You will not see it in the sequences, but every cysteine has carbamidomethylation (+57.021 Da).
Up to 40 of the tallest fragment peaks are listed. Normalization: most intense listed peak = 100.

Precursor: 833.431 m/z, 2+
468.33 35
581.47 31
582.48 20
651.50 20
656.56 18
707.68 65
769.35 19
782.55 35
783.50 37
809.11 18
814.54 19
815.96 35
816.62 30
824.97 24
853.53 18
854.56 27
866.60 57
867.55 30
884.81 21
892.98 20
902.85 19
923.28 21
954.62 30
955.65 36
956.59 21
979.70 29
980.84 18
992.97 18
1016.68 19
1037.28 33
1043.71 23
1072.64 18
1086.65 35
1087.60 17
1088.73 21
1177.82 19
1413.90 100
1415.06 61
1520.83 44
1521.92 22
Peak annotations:
651.50 → y5
782.55 → y6 +M
853.53 → y7 +A
954.62 → y8 +T
468.33 → b5
581.47 → b6 +I
866.60 → b9-H2O
867.55 → b9-H2O isotope
First choice: [Delta:H(2)C(2)]-AGIAEIMTAMDYLIK
Est. probability: 30%
Runners-up: other - 70%
Precursor neutral mass: 1664.847 Da

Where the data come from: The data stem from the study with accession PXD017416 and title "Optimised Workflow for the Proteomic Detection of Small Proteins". The sample is from Bacillus subtilis subsp. subtilis str. 168. The sample: strain: 168 trp+; material: cells; extract: trypsin digest; method: LTQ Orbitrap Elite, CID. The proteins were cleaved with trypsin. Ion dissociation was performed by CID. MS2 resolution: low (0.5 m/z tolerance).